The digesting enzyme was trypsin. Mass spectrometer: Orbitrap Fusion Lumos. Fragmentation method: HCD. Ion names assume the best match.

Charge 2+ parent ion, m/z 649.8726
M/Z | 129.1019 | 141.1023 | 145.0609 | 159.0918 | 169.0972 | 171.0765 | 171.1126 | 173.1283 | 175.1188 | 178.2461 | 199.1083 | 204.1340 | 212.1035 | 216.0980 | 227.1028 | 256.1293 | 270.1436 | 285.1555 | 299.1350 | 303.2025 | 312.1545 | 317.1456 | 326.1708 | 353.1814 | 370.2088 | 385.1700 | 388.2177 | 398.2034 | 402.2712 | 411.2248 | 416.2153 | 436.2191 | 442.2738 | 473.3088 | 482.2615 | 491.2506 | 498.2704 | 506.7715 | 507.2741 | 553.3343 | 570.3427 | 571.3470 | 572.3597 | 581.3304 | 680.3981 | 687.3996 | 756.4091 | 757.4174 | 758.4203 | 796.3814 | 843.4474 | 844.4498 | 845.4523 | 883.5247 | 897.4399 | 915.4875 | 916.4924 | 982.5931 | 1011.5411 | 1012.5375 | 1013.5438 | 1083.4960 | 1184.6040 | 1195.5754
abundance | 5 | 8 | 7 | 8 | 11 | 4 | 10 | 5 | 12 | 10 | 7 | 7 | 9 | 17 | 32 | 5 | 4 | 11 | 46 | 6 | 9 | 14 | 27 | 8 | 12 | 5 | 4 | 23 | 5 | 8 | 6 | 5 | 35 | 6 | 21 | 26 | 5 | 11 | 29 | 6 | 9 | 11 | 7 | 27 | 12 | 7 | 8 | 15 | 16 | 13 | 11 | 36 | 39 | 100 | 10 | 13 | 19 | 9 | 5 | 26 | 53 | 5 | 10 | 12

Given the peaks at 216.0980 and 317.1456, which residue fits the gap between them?
Difference 101.0476, in line with threonine (T) (residue mass 101.0477).

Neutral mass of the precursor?
Result 1297.731 Da; calc: (m/z − 1.00728) × 2.

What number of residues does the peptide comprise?
A total of 14 residues.

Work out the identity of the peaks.
mz,ion
204.1340,y2
303.2025,y3
402.2712,y4
473.3088,y5
687.3996,y7
883.5247,y9
982.5931,y10
145.0609,b2
216.0980,b3
317.1456,b4
416.2153,b5
129.1019,y1-18
299.1350,b4-18
398.2034,b5-18
388.2177,a5
312.1545,internal PVD
411.2248,internal VPVD
482.2615,internal PVDVA
581.3304,internal PVDVAV

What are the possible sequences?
{"SGATVPVDVAVVGK": "99%"}
Likely also present: IGNPASWQPAVR (2+), giving b2 171.1126, y1 175.1188, b3 285.1555, y4 442.2738, y7 843.4474, y9 1011.5411